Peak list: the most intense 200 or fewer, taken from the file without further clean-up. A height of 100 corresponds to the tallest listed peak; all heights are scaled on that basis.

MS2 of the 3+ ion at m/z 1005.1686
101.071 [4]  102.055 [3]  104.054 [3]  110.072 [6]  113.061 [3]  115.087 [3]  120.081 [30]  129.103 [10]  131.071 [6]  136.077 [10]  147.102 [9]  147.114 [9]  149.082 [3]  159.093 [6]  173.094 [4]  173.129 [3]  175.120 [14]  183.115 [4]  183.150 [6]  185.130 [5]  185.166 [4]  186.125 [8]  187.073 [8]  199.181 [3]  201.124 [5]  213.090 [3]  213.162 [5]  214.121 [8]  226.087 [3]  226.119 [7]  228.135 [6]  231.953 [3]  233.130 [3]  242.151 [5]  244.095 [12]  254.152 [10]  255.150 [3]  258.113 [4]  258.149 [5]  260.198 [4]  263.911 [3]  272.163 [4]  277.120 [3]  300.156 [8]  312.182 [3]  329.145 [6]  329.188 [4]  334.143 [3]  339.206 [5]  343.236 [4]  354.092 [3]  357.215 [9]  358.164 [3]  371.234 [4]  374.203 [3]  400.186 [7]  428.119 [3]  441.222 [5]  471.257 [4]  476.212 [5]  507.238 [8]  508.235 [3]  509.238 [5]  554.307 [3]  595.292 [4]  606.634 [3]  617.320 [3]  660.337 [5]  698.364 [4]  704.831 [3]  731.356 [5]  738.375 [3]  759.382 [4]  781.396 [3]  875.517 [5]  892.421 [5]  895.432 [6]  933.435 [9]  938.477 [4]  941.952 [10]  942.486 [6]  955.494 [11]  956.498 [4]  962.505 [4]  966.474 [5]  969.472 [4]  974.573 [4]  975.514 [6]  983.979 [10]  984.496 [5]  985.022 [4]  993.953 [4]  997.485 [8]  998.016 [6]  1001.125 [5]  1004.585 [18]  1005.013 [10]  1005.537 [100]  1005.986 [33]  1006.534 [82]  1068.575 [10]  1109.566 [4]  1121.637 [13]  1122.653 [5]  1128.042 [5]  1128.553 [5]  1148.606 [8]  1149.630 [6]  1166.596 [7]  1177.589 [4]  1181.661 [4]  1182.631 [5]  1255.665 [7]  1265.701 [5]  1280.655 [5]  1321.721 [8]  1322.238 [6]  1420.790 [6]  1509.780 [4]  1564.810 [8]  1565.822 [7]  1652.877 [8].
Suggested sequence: LADFAAAVSAGEEDELQDILSSLNIEHR 90%
Calculated mass: 3012.4676 Da
Mass error: +5.4 ppm
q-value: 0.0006
Source protein: Lon protease homolog, mitochondrial (PIM1, P36775)
Species: Saccharomyces cerevisiae
Residues the ladder does not order: L1-A2, F4-A7, S9-D18, S21-N24
Fragment annotation: 175.12 (y1); 312.18 (y2); 441.22 (y3); 554.31 (y4); 955.49 (y8); 1068.58 (y9); 1181.66 (y10); 1128.04 (y20++); 1177.59 (y21++); 185.13 (b2); 300.16 (b3); 660.34 (b7); 938.48 (y8-NH3); 272.16 (a3); 101.07 (imm(Q)); 102.06 (imm(E)); 110.07 (imm(H)); 120.08 (imm(F)); 956.50 (y8 isotope); 1128.55 (y20++ isotope)

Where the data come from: Biological source: Saccharomyces cerevisiae. Conditions of this sample: material: mitochondria; genotype: wild type; method: Orbitrap Exploris 480, DDA positive mode. Enzyme: trypsin. MS/MS fragmentation: HCD.